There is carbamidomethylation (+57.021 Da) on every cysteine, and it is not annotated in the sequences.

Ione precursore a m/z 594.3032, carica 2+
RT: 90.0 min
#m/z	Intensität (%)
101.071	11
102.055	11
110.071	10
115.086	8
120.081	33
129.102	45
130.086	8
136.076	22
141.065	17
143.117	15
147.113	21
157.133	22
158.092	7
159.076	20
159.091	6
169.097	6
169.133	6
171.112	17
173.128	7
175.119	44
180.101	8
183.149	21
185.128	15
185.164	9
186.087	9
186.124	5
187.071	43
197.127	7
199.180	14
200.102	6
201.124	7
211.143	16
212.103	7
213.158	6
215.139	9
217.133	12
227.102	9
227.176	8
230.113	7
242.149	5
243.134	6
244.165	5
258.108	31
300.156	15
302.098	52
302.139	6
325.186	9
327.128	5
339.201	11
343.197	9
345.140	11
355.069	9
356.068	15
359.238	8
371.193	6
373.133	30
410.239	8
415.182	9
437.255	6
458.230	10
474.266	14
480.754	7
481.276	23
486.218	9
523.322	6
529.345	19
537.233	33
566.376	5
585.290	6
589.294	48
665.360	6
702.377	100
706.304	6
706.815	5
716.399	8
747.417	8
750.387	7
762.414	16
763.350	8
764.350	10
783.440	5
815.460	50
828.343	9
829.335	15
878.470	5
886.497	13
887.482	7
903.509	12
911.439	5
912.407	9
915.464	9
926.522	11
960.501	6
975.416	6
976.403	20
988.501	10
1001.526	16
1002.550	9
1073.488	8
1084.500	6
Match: ADDALIDDLAR
Assignment confidence: good
Lower-ranked matches: none found
Modifications: none; Theoretical neutral mass: 1186.5830 Da; Bond coverage: 8 of 10; Neutral mass: 1186.592 Da; Order not shown by the fragments: A1-D2, L9-A10
Ion assignments: 175.119 (y1) | 359.238 (y3) | 474.266 (y4) | 589.294 (y5) | 702.377 (y6) | 815.460 (y7) | 886.497 (y8) | 1001.526 (y9) | 187.071 (b2) | 302.098 (b3) | 373.133 (b4) | 486.218 (b5) | 158.092 (y1-NH3) | 159.076 (a2) | 345.140 (a4) | 585.290 (parent-H2O(2+)) | 300.156 (int DAL) | 415.182 (int DDAL)

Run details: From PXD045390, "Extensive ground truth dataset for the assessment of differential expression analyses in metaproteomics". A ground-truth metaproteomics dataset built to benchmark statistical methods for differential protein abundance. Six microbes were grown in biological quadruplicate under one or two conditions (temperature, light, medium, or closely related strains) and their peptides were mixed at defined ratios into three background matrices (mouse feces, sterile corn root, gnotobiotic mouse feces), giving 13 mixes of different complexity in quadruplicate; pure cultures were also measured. Enzyme used for proteolysis: trypsin. The peptide ions were fragmented by HCD; the mass spectrometer was Orbitrap Exploris 480.